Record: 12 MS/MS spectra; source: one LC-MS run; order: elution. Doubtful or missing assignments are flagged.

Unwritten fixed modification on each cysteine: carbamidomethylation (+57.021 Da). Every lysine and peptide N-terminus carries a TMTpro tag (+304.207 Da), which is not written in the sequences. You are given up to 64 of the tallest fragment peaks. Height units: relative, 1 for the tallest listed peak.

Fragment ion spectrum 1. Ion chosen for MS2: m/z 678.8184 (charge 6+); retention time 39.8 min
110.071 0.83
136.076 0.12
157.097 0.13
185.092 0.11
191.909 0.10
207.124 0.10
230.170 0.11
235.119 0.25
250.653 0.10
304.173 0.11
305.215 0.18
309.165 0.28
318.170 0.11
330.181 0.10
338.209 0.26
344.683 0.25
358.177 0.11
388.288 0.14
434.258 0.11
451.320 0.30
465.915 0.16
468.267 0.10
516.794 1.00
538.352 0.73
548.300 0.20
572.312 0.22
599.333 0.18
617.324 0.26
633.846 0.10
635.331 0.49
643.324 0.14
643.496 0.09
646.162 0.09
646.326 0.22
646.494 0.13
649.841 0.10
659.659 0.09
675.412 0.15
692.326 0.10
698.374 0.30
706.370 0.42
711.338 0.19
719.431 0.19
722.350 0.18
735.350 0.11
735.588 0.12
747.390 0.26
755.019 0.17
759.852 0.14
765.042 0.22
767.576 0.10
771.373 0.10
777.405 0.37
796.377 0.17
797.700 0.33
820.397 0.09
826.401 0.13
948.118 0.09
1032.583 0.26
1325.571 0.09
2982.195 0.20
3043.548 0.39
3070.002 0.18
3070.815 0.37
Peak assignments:
110.071	imm(H)
136.076	imm(Y)
305.215	whole tag
338.209	y3^2
358.177	int. PPY
434.258	b1
451.320	y1
465.915	y9^3
468.267	y5^2
516.794	y6^2
538.352	y2
572.312	y7-18^2
599.333	b5^2
633.846	b6-98^2
649.841	y8^2
675.412	y3
698.374	y9^2
796.377	b9-98^2
1032.583	y6
Best candidate: EKDTDS(ph)TGS(ph)PDRDGMQPSPHEPPYHSK
Certainty: 0.65
Runners-up: EKDTDS(ph)TGSPDRDGMQPS(ph)PHEPPYHSK - 0.05; EKDTDS(ph)T(ph)GSPDRDGMQPSPHEPPYHSK - 0.05; EKDT(ph)DSTGS(ph)PDRDGMQPSPHEPPYHSK - 0.05
Same sequence; the site is what is uncertain.
Observed mass: 4066.867 Da

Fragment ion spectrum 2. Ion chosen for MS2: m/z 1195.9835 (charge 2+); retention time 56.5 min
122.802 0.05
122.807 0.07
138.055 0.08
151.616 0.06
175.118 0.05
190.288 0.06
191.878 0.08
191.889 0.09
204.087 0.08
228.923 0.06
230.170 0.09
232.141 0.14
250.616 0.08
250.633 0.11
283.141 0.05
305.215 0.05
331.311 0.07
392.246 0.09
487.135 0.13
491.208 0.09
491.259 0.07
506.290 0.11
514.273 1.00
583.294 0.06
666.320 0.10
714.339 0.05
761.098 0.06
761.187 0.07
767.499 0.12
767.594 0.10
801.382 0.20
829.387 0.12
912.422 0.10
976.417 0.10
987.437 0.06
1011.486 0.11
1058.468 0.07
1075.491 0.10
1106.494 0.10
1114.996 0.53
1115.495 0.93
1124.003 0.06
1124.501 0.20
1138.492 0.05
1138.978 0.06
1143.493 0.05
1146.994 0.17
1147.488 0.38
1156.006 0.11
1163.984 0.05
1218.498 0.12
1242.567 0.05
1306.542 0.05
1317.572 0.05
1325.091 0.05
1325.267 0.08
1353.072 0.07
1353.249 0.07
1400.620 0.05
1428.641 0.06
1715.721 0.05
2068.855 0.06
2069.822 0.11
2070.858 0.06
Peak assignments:
175.118	y1
232.141	y2
283.141	int. PGQ
305.215	whole tag
392.246	b1
506.290	b2
514.273	y5
583.294	y6-98
666.320	b3
714.339	y7-98
829.387	b4
912.422	b5-64
976.417	b5
987.437	y10-98
1011.486	b6-64
1058.468	b6-17
1075.491	b6
1146.994	parent-98^2
1147.488	parent-98^2+i
1163.984	parent-64^2
1218.498	b7-17
1306.542	b8
1317.572	y13-98
Best candidate: SNCYM(ox)VCAGESMS(ph)PGQGR
Certainty: 0.99
Precursor mass error: +1.6 ppm
Bond coverage: 10 of 17
Observed mass: 2389.952 Da

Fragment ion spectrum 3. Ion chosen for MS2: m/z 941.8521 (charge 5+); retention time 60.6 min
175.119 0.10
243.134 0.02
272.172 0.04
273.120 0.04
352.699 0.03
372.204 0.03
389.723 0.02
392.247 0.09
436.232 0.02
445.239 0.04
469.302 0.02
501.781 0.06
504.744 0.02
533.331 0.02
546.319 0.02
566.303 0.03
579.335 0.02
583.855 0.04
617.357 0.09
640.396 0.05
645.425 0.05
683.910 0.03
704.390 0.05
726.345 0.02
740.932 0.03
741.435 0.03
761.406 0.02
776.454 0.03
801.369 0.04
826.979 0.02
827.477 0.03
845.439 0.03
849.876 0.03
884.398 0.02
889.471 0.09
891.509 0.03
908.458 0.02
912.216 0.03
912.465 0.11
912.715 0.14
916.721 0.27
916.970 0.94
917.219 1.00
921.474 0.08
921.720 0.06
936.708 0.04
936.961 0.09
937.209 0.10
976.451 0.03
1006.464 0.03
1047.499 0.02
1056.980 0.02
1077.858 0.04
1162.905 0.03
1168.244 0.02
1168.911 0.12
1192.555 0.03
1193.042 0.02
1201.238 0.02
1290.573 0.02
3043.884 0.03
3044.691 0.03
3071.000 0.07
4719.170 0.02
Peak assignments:
175.119	y1
272.172	y2
392.247	b1
546.319	b3
579.335	y5
617.357	b4
704.390	b5
761.406	b6
801.369	y15^2
845.439	y7
884.398	y17-98^2
889.471	b7
976.451	y19-98^2
1006.464	y25^3
1047.499	y9
1290.573	y12
Best candidate: SPGASGQLEASSPSQGSVEYKPSPS(ph)PVDAGDSDHEGHIPR
Certainty: 0.65
Runners-up: SPGASGQLEASSPSQGSVEYKPS(ph)PSPVDAGDSDHEGHIPR - 0.15; SPGASGQLEASS(ph)PSQGSVEYKPSPSPVDAGDSDHEGHIPR - 0.05
Same sequence; the site is what is uncertain.
Observed mass: 4704.224 Da

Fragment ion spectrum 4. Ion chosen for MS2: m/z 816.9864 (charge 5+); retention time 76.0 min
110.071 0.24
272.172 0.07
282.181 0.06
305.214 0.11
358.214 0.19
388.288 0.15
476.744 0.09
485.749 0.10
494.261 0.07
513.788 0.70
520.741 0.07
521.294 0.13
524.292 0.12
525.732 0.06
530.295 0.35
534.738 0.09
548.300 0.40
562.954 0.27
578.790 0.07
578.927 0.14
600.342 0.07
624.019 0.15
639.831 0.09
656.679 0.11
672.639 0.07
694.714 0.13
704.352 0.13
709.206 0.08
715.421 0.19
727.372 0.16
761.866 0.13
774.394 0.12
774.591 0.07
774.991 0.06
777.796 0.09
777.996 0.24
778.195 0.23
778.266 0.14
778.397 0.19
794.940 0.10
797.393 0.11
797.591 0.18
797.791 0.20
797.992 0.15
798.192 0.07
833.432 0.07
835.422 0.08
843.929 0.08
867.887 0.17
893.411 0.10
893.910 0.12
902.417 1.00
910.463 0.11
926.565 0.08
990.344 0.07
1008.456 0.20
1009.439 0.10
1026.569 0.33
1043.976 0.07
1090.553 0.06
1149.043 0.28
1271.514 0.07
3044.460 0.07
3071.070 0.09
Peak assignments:
110.071	imm(H)
272.172	y2
282.181	int. PLA
305.214	whole tag
358.214	y6^2
485.749	b7-98^2
494.261	int. PLAPD
513.788	y9^2
525.732	b7-18^2
534.738	b7^2
548.300	b3-98
562.954	b9^3
578.790	b8-98^2
639.831	y11^2
656.679	b12^3
704.352	y12^2
715.421	y6
727.372	b14^3
761.866	y13^2
794.940	b9-98^2
797.393	parent-98^5
797.591	parent-98^5+i
797.791	parent-98^5+2i
797.992	parent-98^5+3i
833.432	b6-98
835.422	b9-17^2
843.929	b9^2
902.417	y16-98^2
1008.456	y18-98^2
1026.569	y9
1043.976	y19-98^2
1090.553	b14^2
1149.043	y21-98^2
Best candidate: SSS(ph)PTSHWKPLAPDPS(ph)DDEHDPVDSISRPR
Certainty: 0.55
Runners-up: S(ph)SSPTSHWKPLAPDPS(ph)DDEHDPVDSISRPR - 0.15; SS(ph)SPTSHWKPLAPDPS(ph)DDEHDPVDSISRPR - 0.15
Same sequence; the site is what is uncertain.
Observed mass: 4079.896 Da

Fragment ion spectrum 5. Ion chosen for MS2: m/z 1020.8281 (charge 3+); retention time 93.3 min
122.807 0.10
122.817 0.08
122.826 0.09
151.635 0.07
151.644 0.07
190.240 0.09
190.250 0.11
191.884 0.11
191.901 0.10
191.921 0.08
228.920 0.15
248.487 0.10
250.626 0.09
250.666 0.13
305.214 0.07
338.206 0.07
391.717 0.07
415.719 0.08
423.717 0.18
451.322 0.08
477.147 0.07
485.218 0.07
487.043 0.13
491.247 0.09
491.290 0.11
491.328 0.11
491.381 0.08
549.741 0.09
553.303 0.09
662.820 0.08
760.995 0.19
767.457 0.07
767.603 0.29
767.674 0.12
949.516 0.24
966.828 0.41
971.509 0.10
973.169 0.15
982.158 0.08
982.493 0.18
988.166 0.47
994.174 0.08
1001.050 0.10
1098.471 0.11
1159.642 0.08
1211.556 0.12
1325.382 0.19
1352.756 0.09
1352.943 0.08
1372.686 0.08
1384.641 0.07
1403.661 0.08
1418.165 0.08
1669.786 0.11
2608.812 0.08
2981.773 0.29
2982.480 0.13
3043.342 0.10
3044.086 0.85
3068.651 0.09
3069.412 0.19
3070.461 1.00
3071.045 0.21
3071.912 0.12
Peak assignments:
305.214	whole tag
391.717	y7-64^2
423.717	y7^2
988.166	parent-98^3
1098.471	b8
1211.556	b9
Best candidate: SSSCGDAELLGQATLPVGS(ph)PSRPM(ox)SR
Certainty: 0.55
Observed mass: 3059.462 Da

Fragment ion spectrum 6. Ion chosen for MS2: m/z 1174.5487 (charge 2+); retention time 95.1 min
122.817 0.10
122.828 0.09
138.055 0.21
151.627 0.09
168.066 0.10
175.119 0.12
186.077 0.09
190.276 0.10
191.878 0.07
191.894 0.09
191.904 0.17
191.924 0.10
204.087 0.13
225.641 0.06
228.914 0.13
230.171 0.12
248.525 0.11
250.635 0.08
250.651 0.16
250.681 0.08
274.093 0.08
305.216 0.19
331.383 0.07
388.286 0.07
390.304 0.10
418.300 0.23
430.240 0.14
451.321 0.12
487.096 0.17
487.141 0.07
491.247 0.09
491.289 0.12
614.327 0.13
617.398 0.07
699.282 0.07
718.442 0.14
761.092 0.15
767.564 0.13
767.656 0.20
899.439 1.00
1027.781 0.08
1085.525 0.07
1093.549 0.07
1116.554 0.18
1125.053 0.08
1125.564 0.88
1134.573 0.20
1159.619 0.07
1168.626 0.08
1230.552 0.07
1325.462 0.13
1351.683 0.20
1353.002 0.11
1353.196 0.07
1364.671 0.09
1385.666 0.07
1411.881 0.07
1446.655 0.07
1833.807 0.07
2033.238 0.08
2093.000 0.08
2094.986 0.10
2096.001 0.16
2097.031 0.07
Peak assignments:
175.119	y1
305.216	whole tag
390.304	a1
418.300	b1
430.240	y4
614.327	y6
718.442	b4
899.439	y9
1125.564	parent-98^2
1351.683	b10-98
Best candidate: INSVS(ph)SQFSDGPMPSPSAR
Certainty: 0.35
Runners-up: INSVSSQFS(ph)DGPMPSPSAR - 0.30; INSVSS(ph)QFSDGPMPSPSAR - 0.20
Same sequence; the site is what is uncertain.
Observed mass: 2347.083 Da

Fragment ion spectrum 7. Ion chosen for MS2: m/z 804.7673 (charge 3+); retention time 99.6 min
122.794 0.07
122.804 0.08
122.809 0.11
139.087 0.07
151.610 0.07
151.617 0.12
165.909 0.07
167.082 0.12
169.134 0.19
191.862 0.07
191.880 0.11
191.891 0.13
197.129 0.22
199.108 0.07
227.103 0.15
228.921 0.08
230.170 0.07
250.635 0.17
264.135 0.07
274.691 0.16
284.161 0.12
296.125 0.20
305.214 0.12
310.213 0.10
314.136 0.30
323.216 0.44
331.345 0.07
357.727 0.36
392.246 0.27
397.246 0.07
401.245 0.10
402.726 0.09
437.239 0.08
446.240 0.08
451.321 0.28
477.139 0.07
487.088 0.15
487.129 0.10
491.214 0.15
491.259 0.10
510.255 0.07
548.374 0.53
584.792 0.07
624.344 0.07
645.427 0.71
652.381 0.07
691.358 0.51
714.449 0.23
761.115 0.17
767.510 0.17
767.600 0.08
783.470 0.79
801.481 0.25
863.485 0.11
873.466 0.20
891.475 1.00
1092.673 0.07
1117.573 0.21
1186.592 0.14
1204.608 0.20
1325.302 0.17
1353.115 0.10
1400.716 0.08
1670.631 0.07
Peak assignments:
169.134	int. PV-28
197.129	int. PV
199.108	int. PE-28
227.103	int. PE
274.691	y2^2
284.161	int. SPV
296.125	int. SPE-18
305.214	whole tag
310.213	int. PVL
314.136	int. SPE
323.216	y3^2
357.727	y4-98^2
392.246	b1
397.246	int. SPVL
401.245	y5-98^2
451.321	y1
510.255	int. PESPV
548.374	y2
645.427	y3
691.358	b4
714.449	y4-98
801.481	y5-98
863.485	a6
873.466	b6-18
891.475	b6
1117.573	b8
1186.592	b9-18
1204.608	b9
1400.716	b11
Best candidate: SPSDLSPESPVLSS(ph)PPK
Certainty: 0.90
Precursor mass error: +13.2 ppm
Bond coverage: 9 of 16
Observed mass: 2411.280 Da

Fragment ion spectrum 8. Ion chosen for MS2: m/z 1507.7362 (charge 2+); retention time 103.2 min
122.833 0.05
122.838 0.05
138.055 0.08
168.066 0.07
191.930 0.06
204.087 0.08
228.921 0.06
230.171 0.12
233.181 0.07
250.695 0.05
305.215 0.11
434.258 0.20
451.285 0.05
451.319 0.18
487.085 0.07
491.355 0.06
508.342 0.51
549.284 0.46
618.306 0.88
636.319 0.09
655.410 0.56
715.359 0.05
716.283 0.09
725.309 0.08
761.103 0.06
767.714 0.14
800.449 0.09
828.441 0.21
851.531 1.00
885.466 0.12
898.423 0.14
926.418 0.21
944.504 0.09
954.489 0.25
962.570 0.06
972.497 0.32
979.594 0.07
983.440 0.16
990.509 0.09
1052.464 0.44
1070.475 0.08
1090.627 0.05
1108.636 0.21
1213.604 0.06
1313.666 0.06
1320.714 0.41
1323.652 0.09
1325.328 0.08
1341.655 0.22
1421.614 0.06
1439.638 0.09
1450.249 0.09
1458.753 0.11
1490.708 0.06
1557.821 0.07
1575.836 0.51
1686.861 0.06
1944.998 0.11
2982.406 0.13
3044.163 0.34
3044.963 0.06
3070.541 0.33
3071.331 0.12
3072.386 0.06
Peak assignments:
305.215	whole tag
434.258	b1
451.319	y1
508.342	y2
549.284	b2
618.306	b3-98
655.410	y3
715.359	b4-98
716.283	b3
828.441	b5-98
851.531	y5
885.466	b6-98
898.423	a5
926.418	b5
962.570	y6-17
972.497	b7-98
979.594	y6
983.440	b6
1052.464	b7-18
1070.475	b7
1090.627	y7-18
1108.636	y7
1213.604	b10-98
1320.714	y9
1341.655	b11-98
1439.638	b11
1458.753	parent-98^2
1557.821	y12-18
1575.836	y12
1686.861	y13-17
1944.998	y16
Best candidate: EDS(ph)PLGSPGSQPGTPDEQPVFGK
Certainty: 0.99
Precursor mass error: +0.4 ppm
Bond coverage: 14 of 22
Observed mass: 3013.458 Da

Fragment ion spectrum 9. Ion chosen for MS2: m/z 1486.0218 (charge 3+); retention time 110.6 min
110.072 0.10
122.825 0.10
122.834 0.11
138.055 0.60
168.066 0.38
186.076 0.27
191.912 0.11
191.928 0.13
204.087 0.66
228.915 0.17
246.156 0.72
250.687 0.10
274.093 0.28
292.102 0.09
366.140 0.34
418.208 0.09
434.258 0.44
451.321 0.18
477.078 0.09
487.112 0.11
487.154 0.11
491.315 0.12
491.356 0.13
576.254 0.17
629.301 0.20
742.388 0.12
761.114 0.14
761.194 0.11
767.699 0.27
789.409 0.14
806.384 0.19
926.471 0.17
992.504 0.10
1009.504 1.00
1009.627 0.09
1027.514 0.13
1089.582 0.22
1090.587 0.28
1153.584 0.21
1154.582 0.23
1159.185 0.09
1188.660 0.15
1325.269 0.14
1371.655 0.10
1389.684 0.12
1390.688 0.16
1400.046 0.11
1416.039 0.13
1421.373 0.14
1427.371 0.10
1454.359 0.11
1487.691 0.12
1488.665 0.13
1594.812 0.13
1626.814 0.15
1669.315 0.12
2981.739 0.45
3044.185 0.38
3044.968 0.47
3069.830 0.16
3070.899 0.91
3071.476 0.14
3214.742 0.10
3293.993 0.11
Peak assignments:
110.072	imm(H)
246.156	y2
418.208	y4
434.258	b1
629.301	y6-64
742.388	y7-64
789.409	b5
806.384	y7
926.471	b6
1009.504	b7-18
1027.514	b7
1089.582	y10-64
1090.587	y10-64+i
1153.584	y10
1154.582	y10+i
1188.660	y11-64
1488.665	b25^2
Best candidate: EPSGNHTPPQLS(ph)PSLSQSTYTTGGS(ph)LDVPHIIM(ox)QGDAR
Certainty: 0.10
Runners-up: EPSGNHTPPQLS(ph)PSLSQS(ph)TYTTGGSLDVPHIIM(ox)QGDAR - 0.05; EPSGNHTPPQLS(ph)PSLS(ph)QSTYTTGGSLDVPHIIM(ox)QGDAR - 0.05; EPSGNHTPPQLS(ph)PS(ph)LSQSTYTTGGSLDVPHIIM(ox)QGDAR - 0.05
Same sequence; the site is what is uncertain.
Observed mass: 4455.044 Da

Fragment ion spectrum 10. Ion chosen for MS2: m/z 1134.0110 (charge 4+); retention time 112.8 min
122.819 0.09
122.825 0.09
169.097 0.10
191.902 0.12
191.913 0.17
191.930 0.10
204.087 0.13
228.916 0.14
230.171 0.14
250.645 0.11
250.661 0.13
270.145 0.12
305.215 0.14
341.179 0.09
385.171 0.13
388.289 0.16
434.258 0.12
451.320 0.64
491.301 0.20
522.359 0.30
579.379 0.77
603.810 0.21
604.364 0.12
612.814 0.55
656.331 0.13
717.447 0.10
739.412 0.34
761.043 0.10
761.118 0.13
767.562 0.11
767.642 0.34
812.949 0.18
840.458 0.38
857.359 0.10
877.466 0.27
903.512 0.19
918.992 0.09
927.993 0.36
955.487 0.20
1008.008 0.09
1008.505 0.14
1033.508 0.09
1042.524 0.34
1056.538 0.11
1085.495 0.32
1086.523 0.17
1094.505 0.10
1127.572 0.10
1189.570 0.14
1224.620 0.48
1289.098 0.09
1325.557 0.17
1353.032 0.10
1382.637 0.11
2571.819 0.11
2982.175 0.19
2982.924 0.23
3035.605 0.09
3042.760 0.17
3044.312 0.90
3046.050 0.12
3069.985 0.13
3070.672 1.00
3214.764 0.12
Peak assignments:
270.145	int. PAT
305.215	whole tag
434.258	b1
451.320	y1
522.359	y2
579.379	y3
603.810	y9-17^2
604.364	b3
717.447	b4
739.412	y4
812.949	b9^2
840.458	y5
877.466	b10^2
903.512	b6
918.992	b11-18^2
927.993	b11^2
1008.008	b12^2
1008.505	b12^2+i
1042.524	b13-98^2
1189.570	b15^2
1289.098	b17-17^2
Best candidate: EGILADCEKETCS(ph)PVSEGEEFSS(ph)PATNTCGAK
Certainty: 0.50
Runners-up: EGILADCEKETCS(ph)PVSEGEEFS(ph)SPATNTCGAK - 0.10; EGILADCEKETCS(ph)PVS(ph)EGEEFSSPATNTCGAK - 0.10; EGILADCEKETCS(ph)PVSEGEEFSSPAT(ph)NTCGAK - 0.05
Same sequence; the site is what is uncertain.
Observed mass: 4532.015 Da

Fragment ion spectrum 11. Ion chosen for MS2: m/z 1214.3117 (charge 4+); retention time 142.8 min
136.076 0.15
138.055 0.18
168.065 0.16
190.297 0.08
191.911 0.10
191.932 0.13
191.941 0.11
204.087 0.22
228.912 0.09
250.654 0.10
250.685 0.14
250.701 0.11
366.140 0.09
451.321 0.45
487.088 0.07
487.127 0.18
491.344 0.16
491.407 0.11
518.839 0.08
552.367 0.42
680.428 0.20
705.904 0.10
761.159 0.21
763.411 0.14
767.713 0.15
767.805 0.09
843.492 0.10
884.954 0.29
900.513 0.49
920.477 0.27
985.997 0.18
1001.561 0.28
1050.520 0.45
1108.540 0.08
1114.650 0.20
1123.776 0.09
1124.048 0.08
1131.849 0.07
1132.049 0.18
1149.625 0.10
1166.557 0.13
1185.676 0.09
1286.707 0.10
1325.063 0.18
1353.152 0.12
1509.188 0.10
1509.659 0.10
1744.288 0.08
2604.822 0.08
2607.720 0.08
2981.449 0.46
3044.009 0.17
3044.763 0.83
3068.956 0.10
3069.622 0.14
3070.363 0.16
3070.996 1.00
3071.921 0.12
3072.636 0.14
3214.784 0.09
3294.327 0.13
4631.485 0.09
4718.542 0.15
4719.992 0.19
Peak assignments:
136.076	imm(Y)
451.321	y1
518.839	b4^2
552.367	y2
680.428	y3
705.904	b7^2
763.411	b8^2
843.492	y4
884.954	b10^2
900.513	y5
920.477	b11^2
985.997	b12^2
1001.561	y6
1050.520	b13^2
1114.650	y7
1132.049	b14^2
1166.557	b15-98^2
1185.676	y8
Best candidate: KGELMENDQDAMEYS(ph)S(ph)EEEEVDLQTALTGYQTK
Certainty: 0.45
Runners-up: KGELMENDQDAMEYS(ph)SEEEEVDLQT(ph)ALTGYQTK - 0.35; KGELMENDQDAMEYSS(ph)EEEEVDLQT(ph)ALTGYQTK - 0.15
Same sequence; the site is what is uncertain.
Observed mass: 4853.218 Da

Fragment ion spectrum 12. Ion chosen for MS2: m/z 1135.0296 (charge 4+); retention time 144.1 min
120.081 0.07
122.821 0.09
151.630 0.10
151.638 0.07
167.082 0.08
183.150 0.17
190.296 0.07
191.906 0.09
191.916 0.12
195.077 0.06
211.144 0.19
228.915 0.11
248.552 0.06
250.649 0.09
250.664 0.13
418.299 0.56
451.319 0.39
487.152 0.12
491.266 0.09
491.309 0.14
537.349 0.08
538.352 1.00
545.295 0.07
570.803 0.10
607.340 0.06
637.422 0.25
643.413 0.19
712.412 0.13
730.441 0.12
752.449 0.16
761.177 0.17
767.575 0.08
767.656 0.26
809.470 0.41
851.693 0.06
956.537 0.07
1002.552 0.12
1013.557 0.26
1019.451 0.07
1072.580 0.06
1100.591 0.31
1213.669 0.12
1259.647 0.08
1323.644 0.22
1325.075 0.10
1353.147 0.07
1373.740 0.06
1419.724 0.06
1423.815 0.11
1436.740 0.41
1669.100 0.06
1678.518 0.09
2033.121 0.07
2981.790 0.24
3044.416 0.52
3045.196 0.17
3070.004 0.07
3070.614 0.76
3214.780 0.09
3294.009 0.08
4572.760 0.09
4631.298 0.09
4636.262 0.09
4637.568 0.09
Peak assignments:
120.081	imm(F)
183.150	int. IP-28
211.144	int. IP
418.299	b1
451.319	y1
538.352	y2
607.340	y9^2
637.422	y3
643.413	b3
712.412	y11^2
730.441	b4
752.449	y4
809.470	y5
956.537	y6
1002.552	b7
1013.557	y7
1100.591	y8
1213.669	y9
1323.644	b10
1419.724	b11-17
1423.815	y11
1436.740	b11
Best candidate: LPQSGSQSSM(ox)IPS(ph)PPEDDEEEDNDEPLLSGFGDVSK
Certainty: 0.90
Precursor mass error: +7.6 ppm
Bond coverage: 16 of 35
Observed mass: 4536.089 Da

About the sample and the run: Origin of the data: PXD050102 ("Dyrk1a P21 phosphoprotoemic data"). Derived from Mus musculus. Sample details: material: whole brain; time: postnatal day 21; extract: phosphopeptide immunoaffinity enrichment. The peptides come from proteins digested with trypsin. The instrument was Orbitrap Fusion, and the fragmentation method was HCD.